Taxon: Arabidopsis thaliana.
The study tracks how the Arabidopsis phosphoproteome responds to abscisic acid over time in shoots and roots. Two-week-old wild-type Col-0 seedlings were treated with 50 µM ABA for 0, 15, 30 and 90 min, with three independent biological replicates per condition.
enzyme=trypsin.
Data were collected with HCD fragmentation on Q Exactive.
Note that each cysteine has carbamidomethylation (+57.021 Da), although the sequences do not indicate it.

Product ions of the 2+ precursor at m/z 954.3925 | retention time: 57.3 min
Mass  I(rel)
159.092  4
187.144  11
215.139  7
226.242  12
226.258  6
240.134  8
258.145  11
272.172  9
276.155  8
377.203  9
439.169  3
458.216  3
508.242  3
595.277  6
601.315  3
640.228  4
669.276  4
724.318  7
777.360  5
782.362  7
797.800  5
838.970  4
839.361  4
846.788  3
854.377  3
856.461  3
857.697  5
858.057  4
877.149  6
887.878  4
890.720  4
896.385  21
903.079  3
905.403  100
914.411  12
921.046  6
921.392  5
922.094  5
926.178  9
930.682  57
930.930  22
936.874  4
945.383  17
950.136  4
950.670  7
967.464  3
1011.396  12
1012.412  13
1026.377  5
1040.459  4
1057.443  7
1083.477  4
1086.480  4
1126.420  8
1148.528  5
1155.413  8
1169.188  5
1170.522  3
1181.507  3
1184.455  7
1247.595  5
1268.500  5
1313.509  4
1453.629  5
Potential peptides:
#1 MRS(ph)TLLDDGDESMTEK, 80%
#2 MRST(ph)LLDDGDESMTEK, 20%
The doubt is over which residue is modified.
Precursor neutral mass: 1906.770 Da
Fragment annotation (top candidate):
905.403	precursor-H3PO4(2+)
945.383	precursor-H2O(2+)
1012.412	b8
1011.396	y9
187.144	internal TL-CO
258.145	y2-H2O
377.203	y3
1126.420	y10
276.155	y2
724.318	y6
1184.455	b10
782.362	b6
215.139	internal TL
595.277	y5
1453.629	y13
1086.480	b10-H3PO4
669.276	b5
1313.509	b11
508.242	y4
458.216	b4-H3PO4